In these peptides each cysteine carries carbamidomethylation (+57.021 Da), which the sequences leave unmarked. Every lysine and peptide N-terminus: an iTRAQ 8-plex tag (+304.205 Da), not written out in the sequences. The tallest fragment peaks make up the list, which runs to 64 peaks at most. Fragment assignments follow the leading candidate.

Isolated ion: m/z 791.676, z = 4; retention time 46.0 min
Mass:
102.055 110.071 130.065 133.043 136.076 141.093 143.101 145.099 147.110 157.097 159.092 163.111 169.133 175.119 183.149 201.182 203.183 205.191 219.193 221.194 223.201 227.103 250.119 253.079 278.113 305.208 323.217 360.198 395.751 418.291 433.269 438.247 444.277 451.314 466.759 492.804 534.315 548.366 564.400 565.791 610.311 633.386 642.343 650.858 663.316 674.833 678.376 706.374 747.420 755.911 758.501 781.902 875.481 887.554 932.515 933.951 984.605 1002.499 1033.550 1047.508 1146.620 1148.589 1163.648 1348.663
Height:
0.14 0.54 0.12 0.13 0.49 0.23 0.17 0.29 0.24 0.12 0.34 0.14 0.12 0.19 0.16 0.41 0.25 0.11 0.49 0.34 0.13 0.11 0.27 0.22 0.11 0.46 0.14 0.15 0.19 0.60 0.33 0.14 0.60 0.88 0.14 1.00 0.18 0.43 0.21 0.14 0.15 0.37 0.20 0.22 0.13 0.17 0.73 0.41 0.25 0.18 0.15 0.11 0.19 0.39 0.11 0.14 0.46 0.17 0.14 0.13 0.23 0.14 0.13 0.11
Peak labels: 451.314 [y1 +K], 564.400 [y2 +I], 395.751 [y4++ +PE], 887.554 [y5 +P], 444.277 [y5++], 984.605 [y6 +P], 492.804 [y6++], 433.269 [b1 +Q], 534.315 [b2 +T], 633.386 [b3 +V], 747.420 [b4 +N], 875.481 [b5 +Q], 932.515 [b6 +G], 1148.589 [b8 +SE], 1348.663 [b10 +AE], 1002.499 [b7-NH3], 102.055 [Imm-E], 133.043 [Imm-C(cam)]
Putative peptide: QTVNQGSEAELTCIVTGSPPPEIK
Assignment confidence: very strong
Modifications: only the fixed ones; Molecular formula: C122[13C]14H227N35[15N]2O46S; Backbone bonds with an ion: 13 of 23; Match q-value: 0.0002; Measured neutral mass: 3162.675 Da; Order taken from the database: S7-E8, A9-E10, L11-S18, P21-E22

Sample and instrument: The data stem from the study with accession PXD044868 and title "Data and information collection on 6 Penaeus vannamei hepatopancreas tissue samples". The sample derives from Penaeus vannamei. Recorded for this sample: material: hepatopancreas; treatment: white spot syndrome virus infection; time: 12 h post infection. The proteins were cleaved with trypsin. Instrument used: Q Exactive HF.